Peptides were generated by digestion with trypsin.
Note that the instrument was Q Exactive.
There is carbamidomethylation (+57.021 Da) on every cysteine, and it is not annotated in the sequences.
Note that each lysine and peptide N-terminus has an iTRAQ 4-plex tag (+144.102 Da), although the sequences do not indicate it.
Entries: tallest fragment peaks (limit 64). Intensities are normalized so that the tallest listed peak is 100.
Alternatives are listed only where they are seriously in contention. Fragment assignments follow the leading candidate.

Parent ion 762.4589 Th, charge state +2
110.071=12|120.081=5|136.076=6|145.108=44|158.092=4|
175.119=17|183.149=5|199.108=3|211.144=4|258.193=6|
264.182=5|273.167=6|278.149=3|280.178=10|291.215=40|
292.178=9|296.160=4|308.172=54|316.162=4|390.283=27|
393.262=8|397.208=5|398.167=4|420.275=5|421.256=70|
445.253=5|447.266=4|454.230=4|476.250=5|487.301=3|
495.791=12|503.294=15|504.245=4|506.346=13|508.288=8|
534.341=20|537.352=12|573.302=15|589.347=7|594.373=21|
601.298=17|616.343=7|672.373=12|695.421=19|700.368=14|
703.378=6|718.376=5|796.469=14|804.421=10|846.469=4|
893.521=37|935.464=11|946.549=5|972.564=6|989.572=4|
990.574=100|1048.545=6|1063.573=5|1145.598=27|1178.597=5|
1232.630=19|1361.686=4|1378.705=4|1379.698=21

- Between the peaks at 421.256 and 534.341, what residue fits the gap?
  The match is leucine or isoleucine (L/I): gap 113.085, residue mass 113.084.

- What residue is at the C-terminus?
  K, that is, lysine.

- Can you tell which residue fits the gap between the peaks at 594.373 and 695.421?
  The gap equals 101.048 and corresponds to threonine (T), which has a residue mass of 101.048.

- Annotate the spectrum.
  y1 at 291.215 | y2 at 390.283 | y3 at 537.352 | y4 at 594.373 | y5 at 695.421 | y6 at 796.469 | y7 at 893.521 | y7++ at 447.266 | y8 at 990.574 | y8++ at 495.791 | b1 at 308.172 | b2 at 421.256 | b3 at 534.341 | y8-H2O at 972.564 | a1 at 280.178 | a2 at 393.262 | a3 at 506.346 | int. IP-CO at 183.149 | int. PT at 199.108 | int. IP at 211.144 | int. PPT-H2O at 278.149 | int. PPT at 296.160 | int. PPTT at 397.208 | int. PPTTG at 454.230 | int. PTTGF at 504.245 | int. PPTTGF at 601.298 | Imm-F at 120.081 | Imm-Y at 136.076 | whole tag at 145.108

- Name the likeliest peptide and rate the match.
  YLIPPTTGFVK (secure)

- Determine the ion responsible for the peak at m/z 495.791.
  Peak m/z 495.791 -> y8++: the last 8 residues (PPTTGFVK), charge 2+.

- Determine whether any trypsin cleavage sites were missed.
  No.